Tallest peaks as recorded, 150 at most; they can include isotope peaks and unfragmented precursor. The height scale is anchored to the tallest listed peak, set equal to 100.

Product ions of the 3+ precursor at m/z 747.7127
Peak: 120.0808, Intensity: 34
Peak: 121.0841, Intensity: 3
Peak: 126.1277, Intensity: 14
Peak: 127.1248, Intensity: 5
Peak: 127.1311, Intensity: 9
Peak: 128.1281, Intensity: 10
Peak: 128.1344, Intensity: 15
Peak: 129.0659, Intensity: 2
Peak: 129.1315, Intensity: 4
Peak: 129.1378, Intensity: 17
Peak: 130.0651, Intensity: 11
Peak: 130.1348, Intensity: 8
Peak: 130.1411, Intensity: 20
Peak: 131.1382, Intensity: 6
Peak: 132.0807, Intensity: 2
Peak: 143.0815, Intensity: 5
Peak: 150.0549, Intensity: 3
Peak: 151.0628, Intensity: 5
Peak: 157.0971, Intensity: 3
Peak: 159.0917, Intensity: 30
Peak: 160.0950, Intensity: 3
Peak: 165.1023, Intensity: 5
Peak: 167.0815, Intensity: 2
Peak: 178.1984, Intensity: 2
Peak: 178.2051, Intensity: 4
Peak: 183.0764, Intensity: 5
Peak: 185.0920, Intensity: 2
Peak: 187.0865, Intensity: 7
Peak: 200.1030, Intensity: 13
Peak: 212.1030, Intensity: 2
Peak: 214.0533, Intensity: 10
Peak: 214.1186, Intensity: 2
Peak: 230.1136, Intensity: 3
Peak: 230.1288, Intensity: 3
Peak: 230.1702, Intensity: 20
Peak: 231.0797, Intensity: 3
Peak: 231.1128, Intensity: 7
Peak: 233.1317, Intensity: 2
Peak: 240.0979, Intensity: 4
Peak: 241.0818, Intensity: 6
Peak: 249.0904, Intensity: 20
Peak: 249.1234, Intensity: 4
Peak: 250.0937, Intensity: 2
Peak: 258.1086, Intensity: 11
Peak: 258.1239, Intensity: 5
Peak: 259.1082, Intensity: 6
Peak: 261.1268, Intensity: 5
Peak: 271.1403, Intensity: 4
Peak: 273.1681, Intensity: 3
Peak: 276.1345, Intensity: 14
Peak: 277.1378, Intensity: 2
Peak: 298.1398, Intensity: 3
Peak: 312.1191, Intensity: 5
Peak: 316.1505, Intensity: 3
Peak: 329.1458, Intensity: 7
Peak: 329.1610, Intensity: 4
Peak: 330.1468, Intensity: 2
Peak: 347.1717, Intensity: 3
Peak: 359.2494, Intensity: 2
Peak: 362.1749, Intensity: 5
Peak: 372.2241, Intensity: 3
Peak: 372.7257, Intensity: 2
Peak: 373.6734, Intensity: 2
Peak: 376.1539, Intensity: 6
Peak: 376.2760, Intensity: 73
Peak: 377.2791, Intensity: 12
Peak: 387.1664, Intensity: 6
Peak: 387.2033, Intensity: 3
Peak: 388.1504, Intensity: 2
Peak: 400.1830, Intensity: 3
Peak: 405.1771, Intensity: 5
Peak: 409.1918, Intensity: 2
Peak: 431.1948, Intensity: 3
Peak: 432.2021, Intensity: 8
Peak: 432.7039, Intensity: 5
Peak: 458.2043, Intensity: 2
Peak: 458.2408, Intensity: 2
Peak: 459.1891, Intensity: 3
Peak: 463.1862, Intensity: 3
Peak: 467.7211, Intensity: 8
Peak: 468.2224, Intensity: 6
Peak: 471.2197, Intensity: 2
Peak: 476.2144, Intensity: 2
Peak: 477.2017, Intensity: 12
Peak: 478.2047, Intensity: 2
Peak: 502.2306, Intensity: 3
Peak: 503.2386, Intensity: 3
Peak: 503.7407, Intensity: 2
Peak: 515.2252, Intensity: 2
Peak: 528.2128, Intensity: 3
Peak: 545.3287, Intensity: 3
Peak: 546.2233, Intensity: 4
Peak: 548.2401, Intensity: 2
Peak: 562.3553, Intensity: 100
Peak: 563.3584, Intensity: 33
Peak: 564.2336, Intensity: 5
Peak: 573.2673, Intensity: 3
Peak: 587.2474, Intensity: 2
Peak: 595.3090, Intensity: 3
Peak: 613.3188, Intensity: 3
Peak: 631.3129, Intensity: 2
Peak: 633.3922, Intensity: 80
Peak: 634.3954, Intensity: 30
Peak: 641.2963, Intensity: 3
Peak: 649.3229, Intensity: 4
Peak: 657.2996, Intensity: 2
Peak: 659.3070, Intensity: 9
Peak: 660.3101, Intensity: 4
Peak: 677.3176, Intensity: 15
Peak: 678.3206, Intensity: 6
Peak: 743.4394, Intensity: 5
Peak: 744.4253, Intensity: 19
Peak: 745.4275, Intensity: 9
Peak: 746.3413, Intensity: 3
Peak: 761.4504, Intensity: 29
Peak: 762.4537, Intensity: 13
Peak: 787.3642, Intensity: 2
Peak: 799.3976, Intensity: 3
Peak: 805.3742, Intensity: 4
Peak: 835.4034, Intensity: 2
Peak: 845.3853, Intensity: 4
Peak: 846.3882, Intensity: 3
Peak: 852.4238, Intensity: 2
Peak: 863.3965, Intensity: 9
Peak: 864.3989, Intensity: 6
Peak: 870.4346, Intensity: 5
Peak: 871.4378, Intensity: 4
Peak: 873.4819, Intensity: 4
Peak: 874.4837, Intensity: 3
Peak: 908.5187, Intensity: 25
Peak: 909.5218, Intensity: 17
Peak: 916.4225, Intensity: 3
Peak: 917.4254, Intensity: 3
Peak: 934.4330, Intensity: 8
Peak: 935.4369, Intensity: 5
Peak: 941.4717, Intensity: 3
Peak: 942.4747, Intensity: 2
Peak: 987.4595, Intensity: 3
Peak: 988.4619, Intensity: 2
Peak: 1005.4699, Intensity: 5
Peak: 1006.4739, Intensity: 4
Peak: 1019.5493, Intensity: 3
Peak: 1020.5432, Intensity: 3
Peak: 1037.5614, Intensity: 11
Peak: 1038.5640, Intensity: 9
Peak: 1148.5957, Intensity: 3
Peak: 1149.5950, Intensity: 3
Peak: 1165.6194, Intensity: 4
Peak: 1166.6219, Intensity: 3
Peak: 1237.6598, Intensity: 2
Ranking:
  TM(ox)LDSLWAAAQEFQAWK(tmt) (confidence 99%)
Theoretical neutral mass: 2240.1139 Da
Error: +1.1 ppm
Share of listed intensity explained: 85%
Bonds covered: 15 of 16
Neutral mass: 2240.116 Da
Order not shown by the fragments: T1-M2
Peak assignments: 376.2760 -> y_1; 562.3553 -> y_2; 633.3922 -> y_3; 761.4504 -> y_4; 908.5187 -> y_5; 1037.5614 -> y_6; 1165.6194 -> y_7; 249.0904 -> b_2; 362.1749 -> b_3; 477.2017 -> b_4; 564.2336 -> b_5; 677.3176 -> b_6; 863.3965 -> b_7; 934.4330 -> b_8; 1005.4699 -> b_9; 359.2494 -> y_1-NH3; 545.3287 -> y_2-NH3; 273.1681 -> y_2-NH3(2+); 743.4394 -> y_4-H2O; 744.4253 -> y_4-NH3; 1019.5493 -> y_6-H2O; 1020.5432 -> y_6-NH3; 1148.5957 -> y_7-NH3; 185.0920 -> b_2-CH4SO; 231.0797 -> b_2-H2O; 459.1891 -> b_4-H2O; 546.2233 -> b_5-H2O; 613.3188 -> b_6-CH4SO; 659.3070 -> b_6-H2O; 799.3976 -> b_7-CH4SO; 845.3853 -> b_7-H2O; 870.4346 -> b_8-CH4SO; 916.4225 -> b_8-H2O; 941.4717 -> b_9-CH4SO; 987.4595 -> b_9-H2O; 649.3229 -> a_6; 835.4034 -> a_7; 143.0815 -> AA internal; 200.1030 -> AQ internal; 214.1186 -> AAA internal; 230.1136 -> QE-CO internal; 230.1288 -> WA-CO internal; 233.1317 -> M(ox)L-CO internal; 240.0979 -> QE-H2O internal; 258.1086 -> QE internal; 258.1239 -> WA internal; 261.1268 -> M(ox)L internal; 271.1403 -> AAQ internal; 276.1345 -> FQ internal; 298.1398 -> LDS-H2O internal; 316.1505 -> LDS internal; 329.1458 -> AQE internal; 329.1610 -> WAA internal; 347.1717 -> FQA internal; 376.1539 -> M(ox)LD internal; 387.1664 -> QEF-H2O internal; 387.2033 -> SLW internal; 400.1830 -> AAQE internal; 405.1771 -> QEF internal; 458.2408 -> SLWA internal; 463.1862 -> M(ox)LDS internal; 476.2144 -> AQEF internal; 502.2306 -> DSLW internal; 120.0808 -> immonium F; 159.0917 -> immonium W; 230.1702 -> intact tag; 126.1277 -> tag reporter; 127.1248 -> tag reporter; 127.1311 -> tag reporter; 128.1281 -> tag reporter; 128.1344 -> tag reporter; 129.1315 -> tag reporter; 129.1378 -> tag reporter; 130.1348 -> tag reporter; 130.1411 -> tag reporter; 131.1382 -> tag reporter; 121.0841 -> immonium F isotope; 160.0950 -> immonium W isotope; 250.0937 -> b_2 isotope; 277.1378 -> FQ internal isotope; 330.1468 -> AQE internal isotope; 377.2791 -> y_1 isotope; 478.2047 -> b_4 isotope; 563.3584 -> y_2 isotope; 634.3954 -> y_3 isotope; 660.3101 -> b_6-H2O isotope; 678.3206 -> b_6 isotope; 745.4275 -> y_4-NH3 isotope; 762.4537 -> y_4 isotope; 846.3882 -> b_7-H2O isotope; 864.3989 -> b_7 isotope; 871.4378 -> b_8-CH4SO isotope; 909.5218 -> y_5 isotope; 917.4254 -> b_8-H2O isotope; 935.4369 -> b_8 isotope; 942.4747 -> b_9-CH4SO isotope; 988.4619 -> b_9-H2O isotope; 1006.4739 -> b_9 isotope; 1038.5640 -> y_6 isotope; 1149.5950 -> y_7-NH3 isotope; 1166.6219 -> y_7 isotope

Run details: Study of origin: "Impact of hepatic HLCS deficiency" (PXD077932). Organism of origin: Mus musculus. The sample: run type: fraction series; material: liver; genotype: Hlcs floxed; time: 24 h fasted; tmt mix: eGFP-injected control and iCre-injected Hlcs liver knockout; fraction: 8. The proteins had been digested by trypsin. Setup: Orbitrap Fusion Lumos, HCD.